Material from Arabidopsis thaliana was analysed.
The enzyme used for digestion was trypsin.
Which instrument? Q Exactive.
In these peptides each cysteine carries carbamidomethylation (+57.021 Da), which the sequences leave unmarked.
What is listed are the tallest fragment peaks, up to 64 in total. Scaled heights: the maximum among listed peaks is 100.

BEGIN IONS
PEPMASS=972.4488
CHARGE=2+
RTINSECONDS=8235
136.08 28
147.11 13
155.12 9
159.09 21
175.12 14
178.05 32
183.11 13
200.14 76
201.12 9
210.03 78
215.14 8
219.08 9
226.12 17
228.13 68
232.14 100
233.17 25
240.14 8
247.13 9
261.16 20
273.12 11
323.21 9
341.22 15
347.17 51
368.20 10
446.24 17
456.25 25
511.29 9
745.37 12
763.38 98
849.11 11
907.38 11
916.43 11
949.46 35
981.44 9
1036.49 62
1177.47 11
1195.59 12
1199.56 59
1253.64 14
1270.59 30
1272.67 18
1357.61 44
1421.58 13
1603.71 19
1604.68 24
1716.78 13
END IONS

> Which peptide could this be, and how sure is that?
1) NILDMSAYSWPGYVN(+0.98)GR	99%

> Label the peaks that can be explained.
- 136.08: immonium Y
- 159.09: immonium W
- 175.12: y1
- 200.14: a2
- 219.08: int(MS)
- 228.13: b2
- 232.14: y2
- 323.21: b3-H2O
- 341.22: b3
- 347.17: y3
- 446.24: y4
- 456.25: b4
- 745.37: b7
- 763.38: y7
- 949.46: y8
- 1036.49: y9
- 1199.56: y10
- 1270.59: y11
- 1357.61: y12
- 1603.71: y14
- 1716.78: y15

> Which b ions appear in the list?
b2, b3, b4 and b7.